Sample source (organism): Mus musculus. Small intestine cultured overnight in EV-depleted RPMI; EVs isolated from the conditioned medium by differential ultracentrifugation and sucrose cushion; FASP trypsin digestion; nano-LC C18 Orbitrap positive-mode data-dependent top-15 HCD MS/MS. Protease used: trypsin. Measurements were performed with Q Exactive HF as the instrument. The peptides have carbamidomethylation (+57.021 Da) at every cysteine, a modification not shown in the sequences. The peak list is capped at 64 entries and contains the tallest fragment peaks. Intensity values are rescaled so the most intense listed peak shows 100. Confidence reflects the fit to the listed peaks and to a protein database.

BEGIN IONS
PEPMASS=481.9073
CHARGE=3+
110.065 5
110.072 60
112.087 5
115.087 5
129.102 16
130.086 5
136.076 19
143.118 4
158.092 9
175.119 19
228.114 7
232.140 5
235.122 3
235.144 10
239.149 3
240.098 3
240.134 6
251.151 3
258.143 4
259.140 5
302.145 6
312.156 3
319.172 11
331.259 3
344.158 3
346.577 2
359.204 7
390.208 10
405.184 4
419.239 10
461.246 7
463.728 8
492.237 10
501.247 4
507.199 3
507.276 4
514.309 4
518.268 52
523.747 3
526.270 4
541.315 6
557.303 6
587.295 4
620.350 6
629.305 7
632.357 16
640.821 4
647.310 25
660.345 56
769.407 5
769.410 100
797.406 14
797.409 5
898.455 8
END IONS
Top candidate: YVRPSGHEGAASGR
Probability: 99%
Mods: none; Elemental formula: C60H94N22O20; Calculated monoisotopic mass: 1442.7015 Da; Explained intensity: 72%; Cleavages seen: 10 of 13; Taxon: Mus musculus
Fragment ions: 175.119: y1 | 232.140: y2 | 319.172: y3 | 390.208: y4 | 461.246: y5 | 518.268: y6 | 647.310: y7 | 640.821: y13^2+ | 419.239: b3 | 660.345: b6 | 797.406: b7 | 463.728: b8^2+ | 492.237: b9^2+ | 158.092: y1-NH3 | 302.145: y3-NH3 | 629.305: y7-H2O | 235.144: a2 | 769.410: a7 | 110.072: imm(H) | 112.087: imm(R-NH3) | 136.076: imm(Y)